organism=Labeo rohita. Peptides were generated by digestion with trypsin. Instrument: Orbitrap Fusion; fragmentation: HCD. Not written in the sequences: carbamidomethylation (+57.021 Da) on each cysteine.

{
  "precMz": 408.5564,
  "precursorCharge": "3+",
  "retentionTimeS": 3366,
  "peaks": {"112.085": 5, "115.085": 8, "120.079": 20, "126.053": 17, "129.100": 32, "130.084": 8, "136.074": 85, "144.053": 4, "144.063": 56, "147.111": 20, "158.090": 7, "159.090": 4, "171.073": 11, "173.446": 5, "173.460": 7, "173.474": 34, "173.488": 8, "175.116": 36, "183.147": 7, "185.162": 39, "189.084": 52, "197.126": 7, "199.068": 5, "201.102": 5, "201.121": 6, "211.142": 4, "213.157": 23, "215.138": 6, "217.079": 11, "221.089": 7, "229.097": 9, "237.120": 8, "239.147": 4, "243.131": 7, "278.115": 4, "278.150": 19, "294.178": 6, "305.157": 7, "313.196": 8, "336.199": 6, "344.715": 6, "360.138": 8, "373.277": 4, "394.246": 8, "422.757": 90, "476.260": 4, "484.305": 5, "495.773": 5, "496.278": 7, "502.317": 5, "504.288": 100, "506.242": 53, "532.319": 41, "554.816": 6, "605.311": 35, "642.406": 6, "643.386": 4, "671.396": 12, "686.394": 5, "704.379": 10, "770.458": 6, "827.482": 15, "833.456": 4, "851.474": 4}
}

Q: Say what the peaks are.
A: 175.116 -> y1 +R, 532.319 -> y4 +PLF, 344.715 -> y5++ +R, 394.246 -> y6++ +V, 422.757 -> y7++ +G, 504.288 -> y8++ +Y, 554.816 -> y9++ +T, 217.079 -> b2 +DT, 158.090 -> y1-NH3, 305.157 -> y2-NH3, 671.396 -> y5-NH3, 336.199 -> y5-NH3++, 770.458 -> y6-NH3, 827.482 -> y7-NH3, 495.773 -> y8-NH3++, 199.068 -> b2-H2O, 189.084 -> a2, 183.147 -> int(PL-CO), 211.142 -> int(PL), 221.089 -> int(YG), 313.196 -> int(GVR), 476.260 -> int(YGVR), 112.085 -> immonium R-NH3, 120.079 -> immonium F, 136.074 -> immonium Y

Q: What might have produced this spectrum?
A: DTYGVRPLFR, 99%

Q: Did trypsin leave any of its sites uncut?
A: No site was missed.